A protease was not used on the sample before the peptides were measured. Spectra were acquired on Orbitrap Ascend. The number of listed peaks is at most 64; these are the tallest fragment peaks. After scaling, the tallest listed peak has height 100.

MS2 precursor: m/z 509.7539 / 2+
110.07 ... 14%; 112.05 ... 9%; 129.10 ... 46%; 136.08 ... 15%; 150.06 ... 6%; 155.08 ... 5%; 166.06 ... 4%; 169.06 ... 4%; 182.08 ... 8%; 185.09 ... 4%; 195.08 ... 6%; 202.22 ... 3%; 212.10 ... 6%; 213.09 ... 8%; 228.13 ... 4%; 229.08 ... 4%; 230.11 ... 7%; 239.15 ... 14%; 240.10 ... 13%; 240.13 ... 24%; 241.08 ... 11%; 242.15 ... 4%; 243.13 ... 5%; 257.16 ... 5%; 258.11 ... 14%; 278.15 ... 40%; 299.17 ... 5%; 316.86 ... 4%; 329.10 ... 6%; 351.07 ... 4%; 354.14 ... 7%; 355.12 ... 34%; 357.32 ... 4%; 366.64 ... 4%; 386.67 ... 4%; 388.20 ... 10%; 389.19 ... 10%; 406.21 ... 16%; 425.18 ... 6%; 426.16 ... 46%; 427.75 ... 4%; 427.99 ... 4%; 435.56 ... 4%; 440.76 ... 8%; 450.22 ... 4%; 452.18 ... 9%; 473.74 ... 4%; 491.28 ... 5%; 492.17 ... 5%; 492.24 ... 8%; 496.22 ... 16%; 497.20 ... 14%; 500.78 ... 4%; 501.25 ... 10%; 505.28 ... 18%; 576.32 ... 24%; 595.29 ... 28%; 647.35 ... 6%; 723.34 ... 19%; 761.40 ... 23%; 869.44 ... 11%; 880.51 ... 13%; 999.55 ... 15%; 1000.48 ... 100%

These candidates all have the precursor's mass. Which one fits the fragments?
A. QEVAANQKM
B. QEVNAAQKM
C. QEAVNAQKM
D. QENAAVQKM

It's D: QENAAVQKM. How many b and y ions does each candidate match? 6 for A, 6 for B, 6 for C and 9 for D.

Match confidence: confident
Annotation: y1+ at 150.06 | internal VQ at 228.13 | a2+ at 230.11 | b2-H2O+ at 240.10 | b2-NH3+ at 241.08 | internal AAV at 242.15 | internal QK at 257.16 | b2+ at 258.11 | y2+ at 278.15 | internal AVQ at 299.17 | b3-H2O+ at 354.14 | b3-NH3+ at 355.12 | y3-H2O+ at 388.20 | y3-NH3+ at 389.19 | y3+ at 406.21 | b4-H2O+ at 425.18 | b4-NH3+ at 426.16 | b5-H2O+ at 496.22 | b5-NH3+ at 497.20 | y4+ at 505.28 | y5+ at 576.32 | b6-H2O+ at 595.29 | y6+ at 647.35 | b7-H2O+ at 723.34 | y7+ at 761.40 | b8+ at 869.44